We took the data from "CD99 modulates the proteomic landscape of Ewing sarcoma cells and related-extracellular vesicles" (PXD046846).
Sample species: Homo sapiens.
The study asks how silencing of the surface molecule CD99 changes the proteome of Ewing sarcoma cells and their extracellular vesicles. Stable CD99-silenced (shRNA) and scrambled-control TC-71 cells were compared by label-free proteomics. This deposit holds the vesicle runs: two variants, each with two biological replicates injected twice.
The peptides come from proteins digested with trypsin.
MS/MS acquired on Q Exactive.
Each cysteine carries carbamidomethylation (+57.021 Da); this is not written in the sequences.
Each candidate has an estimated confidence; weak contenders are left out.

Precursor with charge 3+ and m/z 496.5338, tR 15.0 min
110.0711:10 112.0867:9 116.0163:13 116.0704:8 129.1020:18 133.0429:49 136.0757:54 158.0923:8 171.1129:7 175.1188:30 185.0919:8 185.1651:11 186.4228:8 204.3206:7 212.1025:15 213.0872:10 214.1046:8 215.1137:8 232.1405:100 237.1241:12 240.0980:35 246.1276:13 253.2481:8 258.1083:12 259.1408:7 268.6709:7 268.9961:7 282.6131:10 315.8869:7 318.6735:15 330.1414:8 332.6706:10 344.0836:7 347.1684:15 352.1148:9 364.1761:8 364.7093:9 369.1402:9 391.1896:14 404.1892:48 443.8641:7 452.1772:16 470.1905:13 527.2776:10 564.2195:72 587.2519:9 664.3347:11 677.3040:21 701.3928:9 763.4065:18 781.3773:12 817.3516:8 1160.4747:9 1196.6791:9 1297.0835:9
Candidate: EQETYCICGN[Deamidated]GR
Estimated confidence: confident, 99%
Other possibilities: none in contention
Molecular formula: C58H90N18O24S2; Monoisotopic mass: 1486.5817 Da; Mass error: -1.4 ppm; Taxon: Bos taurus; Precursor neutral mass: 1486.580 Da; Stretches of unproven order: E1-Q2, E3-C6
Peak labels:
- 175.1188: y1
- 232.1405: y2
- 347.1684: y3
- 404.1892: y4
- 564.2195: y5
- 282.6131: y5++
- 677.3040: y6
- 258.1083: b2
- 158.0923: y1-NH3
- 215.1137: y2-NH3
- 330.1414: y3-NH3
- 240.0980: b2-H2O
- 369.1402: b3-H2O
- 470.1905: b4-H2O
- 112.0867: Imm-R-NH3
- 133.0429: Imm-C(cam)
- 136.0757: Imm-Y